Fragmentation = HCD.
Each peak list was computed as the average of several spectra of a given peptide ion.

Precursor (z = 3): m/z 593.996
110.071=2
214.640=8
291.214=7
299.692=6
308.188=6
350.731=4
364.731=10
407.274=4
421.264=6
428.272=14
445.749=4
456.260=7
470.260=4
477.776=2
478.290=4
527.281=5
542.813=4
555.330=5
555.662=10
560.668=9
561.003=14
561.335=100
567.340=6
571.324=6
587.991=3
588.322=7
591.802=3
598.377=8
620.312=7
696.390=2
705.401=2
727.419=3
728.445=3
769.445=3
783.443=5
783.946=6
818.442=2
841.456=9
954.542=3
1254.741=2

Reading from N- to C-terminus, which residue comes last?
K (lysine).

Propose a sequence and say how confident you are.
[iTRAQ4plex]-K[iTRAQ4plex]ES[Phospho]IINEGIHK[iTRAQ4plex]
Estimated confidence: secure, 99%

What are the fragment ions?
561.335 -> parent-H3PO4+++, 428.272 -> y2, 364.731 -> b4-H3PO4++, 841.456 -> y6, 598.377 -> y4, 214.640 -> y2++, 291.214 -> y1, 620.312 -> b8++, 588.322 -> parent-NH3+++, 571.324 -> b8-H3PO4++, 299.692 -> y4++, 308.188 -> b3-H3PO4++, 527.281 -> b6++, 470.260 -> b5++, 542.813 -> b7-H3PO4++, 478.290 -> b6-H3PO4++, 587.991 -> parent-H2O+++, 727.419 -> y5, 591.802 -> b7++, 954.542 -> y7, 728.445 -> b4-H3PO4, 477.776 -> y7++, 110.071 -> Imm-H, 696.390 -> b10-H3PO4++

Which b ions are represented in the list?
b5, b6, b7 and b8.

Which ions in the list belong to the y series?
y1, y2, y4, y5, y6 and y7.

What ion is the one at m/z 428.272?
m/z 428.272, ion y2, the last 2 residues (HK), charge 1+.